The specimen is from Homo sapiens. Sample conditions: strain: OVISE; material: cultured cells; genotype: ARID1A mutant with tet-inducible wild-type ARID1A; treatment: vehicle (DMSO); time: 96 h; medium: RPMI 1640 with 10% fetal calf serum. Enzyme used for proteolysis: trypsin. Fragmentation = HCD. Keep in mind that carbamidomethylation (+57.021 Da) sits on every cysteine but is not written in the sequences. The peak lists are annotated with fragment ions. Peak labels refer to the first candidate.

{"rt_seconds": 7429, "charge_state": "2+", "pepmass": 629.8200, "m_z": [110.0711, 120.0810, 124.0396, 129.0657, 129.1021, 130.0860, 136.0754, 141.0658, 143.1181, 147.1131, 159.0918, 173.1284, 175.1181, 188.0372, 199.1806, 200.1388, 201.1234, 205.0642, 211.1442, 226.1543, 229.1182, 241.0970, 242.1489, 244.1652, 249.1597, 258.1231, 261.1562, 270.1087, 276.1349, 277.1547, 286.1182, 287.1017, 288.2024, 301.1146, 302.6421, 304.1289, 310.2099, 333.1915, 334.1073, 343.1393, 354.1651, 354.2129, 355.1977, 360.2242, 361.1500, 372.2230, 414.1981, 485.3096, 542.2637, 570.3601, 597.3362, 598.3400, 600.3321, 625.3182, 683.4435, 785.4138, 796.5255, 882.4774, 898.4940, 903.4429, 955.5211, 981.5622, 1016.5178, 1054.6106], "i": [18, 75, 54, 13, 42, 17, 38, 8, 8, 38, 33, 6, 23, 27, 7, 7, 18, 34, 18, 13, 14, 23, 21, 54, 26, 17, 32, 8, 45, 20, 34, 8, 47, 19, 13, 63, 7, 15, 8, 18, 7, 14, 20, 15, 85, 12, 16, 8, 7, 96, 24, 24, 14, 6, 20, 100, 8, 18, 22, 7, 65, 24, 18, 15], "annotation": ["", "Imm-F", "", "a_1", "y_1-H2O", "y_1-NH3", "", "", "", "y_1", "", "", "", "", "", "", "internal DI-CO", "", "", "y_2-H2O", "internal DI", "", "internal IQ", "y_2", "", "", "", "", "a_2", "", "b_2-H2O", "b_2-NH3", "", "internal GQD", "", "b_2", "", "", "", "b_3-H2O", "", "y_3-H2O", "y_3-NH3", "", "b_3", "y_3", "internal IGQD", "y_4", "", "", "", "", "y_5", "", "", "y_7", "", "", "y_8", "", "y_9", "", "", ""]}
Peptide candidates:
- (ac)-NFGIGQDIQPK [0.99]
Molecular formula: C56H87N15O18
Theoretical neutral mass: 1257.6354 Da
Precursor mass error: -7.9 ppm
Explained intensity: 52%
Protein's organism: Homo sapiens
Measured neutral mass: 1257.625 Da
Order taken from the database: N1-F2, G5-Q6